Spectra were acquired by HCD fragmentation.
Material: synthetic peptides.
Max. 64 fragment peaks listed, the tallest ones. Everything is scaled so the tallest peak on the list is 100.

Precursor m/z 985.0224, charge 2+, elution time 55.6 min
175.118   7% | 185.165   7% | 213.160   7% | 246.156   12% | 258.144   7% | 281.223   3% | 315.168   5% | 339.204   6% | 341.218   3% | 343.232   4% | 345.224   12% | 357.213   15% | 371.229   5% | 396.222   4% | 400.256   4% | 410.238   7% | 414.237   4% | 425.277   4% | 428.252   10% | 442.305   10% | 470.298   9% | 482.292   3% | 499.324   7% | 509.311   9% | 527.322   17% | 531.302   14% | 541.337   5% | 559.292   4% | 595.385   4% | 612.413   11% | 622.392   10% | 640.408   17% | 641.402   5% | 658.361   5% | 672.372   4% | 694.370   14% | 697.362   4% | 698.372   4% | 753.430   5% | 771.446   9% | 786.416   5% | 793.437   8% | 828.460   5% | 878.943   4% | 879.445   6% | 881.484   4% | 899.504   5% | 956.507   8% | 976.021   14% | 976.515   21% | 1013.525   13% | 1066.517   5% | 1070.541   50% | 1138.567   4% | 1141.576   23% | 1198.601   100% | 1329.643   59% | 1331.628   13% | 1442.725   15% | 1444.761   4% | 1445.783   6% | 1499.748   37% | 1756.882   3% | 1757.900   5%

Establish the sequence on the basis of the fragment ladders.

The precursor at m/z 985.0224, charge 2+, has a neutral mass of 1968.030 Da.

y ladder, starting at 19.018 for water plus a proton, read from the C-terminus:
y1 175.118: +156.100 = R
y2 246.156: +71.038 = A
y3 345.224: +99.068 = V
y4 531.302: +186.078 = W
y5 694.370: +163.068 = Y
y6 793.437: +99.067 = V
y 1070.541: +277.104 = tentatively N + Y, order unknown
y 1141.576: +71.035 = A
y 1198.601: +57.025 = G
y 1329.643: +131.042 = M
y 1442.725: +113.082 = L/I
y 1499.748: +57.023 = G
y 1756.882: +257.134 = tentatively A + W, or E + K, or R + T, order unknown
MH+ minus the last y ion: 212.16 = tentatively L/I + V, order unknown

Beginning at a proton (1.007), read the b ions from the N-terminus:
b2 213.160: +212.153 = tentatively L/I + V, order unknown
b4 357.213: +144.053 = tentatively G + S, order unknown
b5 470.298: +113.085 = L/I
b6 527.322: +57.024 = G
b7 640.408: +113.086 = L/I
b8 771.446: +131.038 = M
b9 828.460: +57.014 = G
b10 899.504: +71.044 = A

That gives {212.153}{144.053}LGLMGA{277.104}VYWVAR; these steps do not settle the rest. I and L are not distinguished.

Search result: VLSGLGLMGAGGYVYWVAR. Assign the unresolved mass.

212.153 Da is VL, whose residues add up to 212.152.
144.053 Da is SG, whose residues add up to 144.053.
277.104 Da is GGY, whose residues add up to 277.106.
Whole peptide: calculated 1968.029 Da, measured 1968.030.

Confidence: 99%
Ions assigned:
m/z 175.118: y_1
m/z 185.165: a_2
m/z 213.160: b_2
m/z 246.156: y_2
m/z 258.144: int. LSG
m/z 315.168: int. SGLG
m/z 339.204: b_4-H2O
m/z 341.218: int. GLGL
m/z 345.224: y_3
m/z 357.213: b_4
m/z 371.229: int. LSGL
m/z 442.305: a_5
m/z 470.298: b_5
m/z 499.324: a_6
m/z 509.311: b_6-H2O
m/z 527.322: b_6
m/z 531.302: y_4
m/z 622.392: b_7-H2O
m/z 640.408: b_7
m/z 694.370: y_5
m/z 753.430: b_8-H2O
m/z 771.446: b_8
m/z 793.437: y_6
m/z 828.460: b_9
m/z 878.943: y_17^2
m/z 879.445: y_17^2 iso1
m/z 881.484: b_10-H2O
m/z 899.504: b_10
m/z 976.021: precursor-H2O^2
m/z 976.515: precursor-NH3^2
m/z 1070.541: y_9
m/z 1141.576: y_10
m/z 1198.601: y_11
m/z 1329.643: y_12
m/z 1442.725: y_13
m/z 1499.748: y_14
m/z 1756.882: y_17
m/z 1757.900: y_17 iso1